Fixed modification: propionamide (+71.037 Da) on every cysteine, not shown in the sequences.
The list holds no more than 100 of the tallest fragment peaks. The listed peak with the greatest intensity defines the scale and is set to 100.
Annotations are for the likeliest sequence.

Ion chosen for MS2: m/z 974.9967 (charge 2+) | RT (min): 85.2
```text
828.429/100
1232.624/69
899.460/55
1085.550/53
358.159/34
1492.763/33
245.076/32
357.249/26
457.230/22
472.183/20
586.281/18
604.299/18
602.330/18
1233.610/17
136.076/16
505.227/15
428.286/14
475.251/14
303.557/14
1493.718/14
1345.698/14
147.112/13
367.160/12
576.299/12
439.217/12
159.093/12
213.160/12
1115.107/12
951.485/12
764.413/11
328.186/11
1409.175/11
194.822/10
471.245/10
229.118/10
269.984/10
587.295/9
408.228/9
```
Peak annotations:
* 147.112 = y1
* 159.093 = imm(W)
* 213.160 = internal LV
* 229.118 = internal DL
* 245.076 = b2
* 328.186 = internal DLV
* 357.249 = y3
* 358.159 = b3
* 408.228 = internal FIF
* 428.286 = y4
* 439.217 = b4-H2O
* 457.230 = b4
* 472.183 = internal APEC
* 475.251 = internal DLVF
* 576.299 = a5
* 586.281 = b5-H2O
* 602.330 = y5
* 604.299 = b5
* 828.429 = y7
* 899.460 = y8
* 1085.550 = y9
* 1232.624 = y10
* 1345.698 = y11
* 1492.763 = y12
Matches: {"EDLVFIFWAPECAPLK": "99%"}
PTMs: only the fixed ones | Calculated mass: 1947.9805 Da | Mass error: -0.8 ppm | Intensity explained: 79% | Protein: Cofilin-1 (CFL1, Q5E9F7) | Protein positions: 97-112 | Residues the ladder does not order: E1-D2, P10-E11, P14-L15

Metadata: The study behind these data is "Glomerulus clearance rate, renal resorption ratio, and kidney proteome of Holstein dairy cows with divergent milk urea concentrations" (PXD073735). Source organism: Bos taurus. The digestion used trypsin. Recorded on Q Exactive HF.